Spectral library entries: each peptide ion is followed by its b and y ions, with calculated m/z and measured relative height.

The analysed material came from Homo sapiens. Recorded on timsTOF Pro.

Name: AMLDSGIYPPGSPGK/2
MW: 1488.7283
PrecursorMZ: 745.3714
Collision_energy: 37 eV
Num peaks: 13
388.219 445 y4+
445.241 503 y5+
518.228 306 b5+
542.293 128 y6+
575.249 186 b6+
639.346 310 y7+
688.333 244 b7+
802.409 999 y8+
851.397 109 b8+
948.450 102 b9+
972.515 259 y10+
1059.547 346 y11+
1287.658 259 y13+

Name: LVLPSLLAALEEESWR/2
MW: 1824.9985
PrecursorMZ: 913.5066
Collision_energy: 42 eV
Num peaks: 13
213.160 999 b2+
448.230 939 y3+
577.273 984 y4+
623.413 544 b6+
706.315 842 y5+
807.534 522 b8+
835.358 567 y6+
948.442 567 y7+
1019.479 760 y8+
1090.516 910 y9+
1203.600 67 y10+
1500.769 224 y13+
1613.853 783 y14+

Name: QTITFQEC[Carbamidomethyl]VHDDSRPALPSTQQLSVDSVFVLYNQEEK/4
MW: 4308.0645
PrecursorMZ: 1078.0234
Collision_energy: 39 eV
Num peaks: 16
405.198 277 y3+
647.299 290 y5+
719.372 277 b6+
735.859 449 y12++
810.363 365 y6+
859.384 312 b14++
907.910 255 b15++
923.447 282 y7+
949.481 343 y16++
999.971 348 b17++
1008.445 396 b8+
1022.515 207 y8+
1048.497 999 b18++
1142.537 172 b20++
1169.584 480 y9+
1268.652 167 y10+

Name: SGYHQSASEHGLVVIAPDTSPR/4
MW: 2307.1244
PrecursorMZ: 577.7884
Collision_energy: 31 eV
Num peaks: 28
272.172 16 y2+
336.669 255 y6++
359.204 95 y3+
372.188 82 y7++
445.183 133 b4+
460.251 608 y4+
474.196 72 b9++
542.726 181 b10++
571.237 999 b11++
573.242 151 b5+
575.278 793 y5+
627.779 558 b12++
660.274 35 b6+
672.331 894 y6+
677.313 567 b13++
726.847 421 b14++
731.311 66 b7+
743.368 259 y7+
783.389 57 b15++
818.343 83 b8+
818.908 54 b16++
856.452 222 y8+
947.385 179 b9+
1084.444 28 b10+
1141.466 49 b11+
1254.550 29 b12+
1353.618 22 b13+
1452.687 58 b14+

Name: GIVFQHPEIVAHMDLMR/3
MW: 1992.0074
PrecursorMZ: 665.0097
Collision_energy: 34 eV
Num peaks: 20
270.181 297 b3+
401.689 349 y6++
437.207 522 y7++
534.270 438 y4+
607.805 327 y10++
656.331 999 y11++
665.311 513 y5+
682.367 134 b6+
724.860 323 y12++
787.893 193 b14++
802.370 290 y6+
862.424 310 y14++
873.407 209 y7+
908.462 320 b8+
911.958 353 y15++
972.475 153 y8+
1021.547 297 b9+
1085.559 284 y9+
1214.602 238 y10+
1311.655 297 y11+

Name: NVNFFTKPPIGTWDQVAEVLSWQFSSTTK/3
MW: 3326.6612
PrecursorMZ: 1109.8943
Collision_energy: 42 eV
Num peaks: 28
349.208 661 y3+
436.240 623 y4+
523.272 571 y5+
523.277 234 b9++
622.298 571 b5+
670.341 376 y6+
723.346 895 b6+
798.399 454 y7+
851.441 337 b7+
873.436 655 b15++
922.970 545 b16++
958.489 610 b17++
984.479 428 y8+
1023.010 493 b18++
1057.016 597 y18++
1071.510 772 y9+
1072.544 999 b19++
1129.086 402 b20++
1158.631 350 b10+
1184.595 227 y10+
1239.121 266 y22++
1283.663 603 y11+
1316.700 525 b12+
1353.692 578 y24++
1412.706 97 y12+
1427.227 636 y25++
1483.743 208 y13+
1557.782 493 y27++

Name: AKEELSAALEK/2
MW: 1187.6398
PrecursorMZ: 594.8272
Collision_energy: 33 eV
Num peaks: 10
276.155 721 y2+
329.182 565 b3+
389.239 487 y3+
531.314 573 y5+
618.346 999 y6+
731.430 903 y7+
860.472 504 y8+
913.499 712 b9+
989.515 938 y9+
1042.542 634 b10+

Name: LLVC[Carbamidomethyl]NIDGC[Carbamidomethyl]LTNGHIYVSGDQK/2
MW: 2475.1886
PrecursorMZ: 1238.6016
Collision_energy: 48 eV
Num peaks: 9
275.171 910 y2+
534.252 418 y5+
600.317 253 b5+
633.320 656 y6+
796.384 999 y7+
828.428 611 b7+
885.450 350 b8+
1046.526 306 y9+
1158.565 350 b10+

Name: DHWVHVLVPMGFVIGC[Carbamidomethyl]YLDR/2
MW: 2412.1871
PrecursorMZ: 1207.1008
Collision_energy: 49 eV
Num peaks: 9
439.172 864 b3+
538.241 775 b4+
774.368 999 b6+
887.452 550 b7+
986.521 539 b8+
1142.566 797 y9+
1199.588 101 y10+
1214.614 730 b10+
1639.833 236 y14+